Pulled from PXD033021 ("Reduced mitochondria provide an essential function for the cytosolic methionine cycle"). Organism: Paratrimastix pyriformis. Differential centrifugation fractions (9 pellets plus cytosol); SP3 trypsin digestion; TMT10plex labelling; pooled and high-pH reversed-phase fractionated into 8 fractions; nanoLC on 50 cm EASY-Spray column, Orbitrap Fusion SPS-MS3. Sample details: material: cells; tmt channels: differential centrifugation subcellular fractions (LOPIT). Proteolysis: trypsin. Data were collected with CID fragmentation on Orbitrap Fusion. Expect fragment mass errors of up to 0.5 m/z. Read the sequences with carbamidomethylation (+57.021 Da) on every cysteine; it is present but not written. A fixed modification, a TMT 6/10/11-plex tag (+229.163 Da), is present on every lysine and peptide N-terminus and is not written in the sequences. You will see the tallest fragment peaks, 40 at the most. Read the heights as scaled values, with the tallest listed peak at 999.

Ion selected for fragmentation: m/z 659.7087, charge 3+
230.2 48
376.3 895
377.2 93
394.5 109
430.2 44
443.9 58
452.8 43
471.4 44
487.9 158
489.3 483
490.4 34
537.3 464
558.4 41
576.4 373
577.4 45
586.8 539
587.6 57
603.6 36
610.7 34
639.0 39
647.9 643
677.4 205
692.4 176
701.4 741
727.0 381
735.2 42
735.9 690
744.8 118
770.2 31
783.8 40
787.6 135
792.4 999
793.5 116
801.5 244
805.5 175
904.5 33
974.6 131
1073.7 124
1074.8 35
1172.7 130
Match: MLENAADVVQTSLK - 99%
Modifications: only the fixed ones; Chemical formula: C80[13C]8H151N19[15N]2O27S; Theoretical neutral mass: 1976.1018 Da; Error: +1.2 ppm; Bond coverage: 7 of 13; Organism: Paratrimastix pyriformis; Neutral mass: 1976.104 Da; Residues the ladder does not order: M1-D7
Fragment matches: 376.3 y1, 377.2 y1 isotope, 452.8 y6++, 471.4 y2-H2O, 487.9 b7++, 489.3 y2, 490.4 y2 isotope, 537.3 b8++, 558.4 y3-H2O, 576.4 y3, 577.4 y3 isotope, 586.8 b9++, 677.4 y4, 692.4 b11-H2O++, 701.4 b11++, 735.9 b12-H2O++, 744.8 b12++, 787.6 y5-H2O, 792.4 b13-H2O++, 801.5 b13++, 805.5 y5, 904.5 y6, 974.6 b7, 1073.7 b8, 1074.8 b8 isotope, 1172.7 b9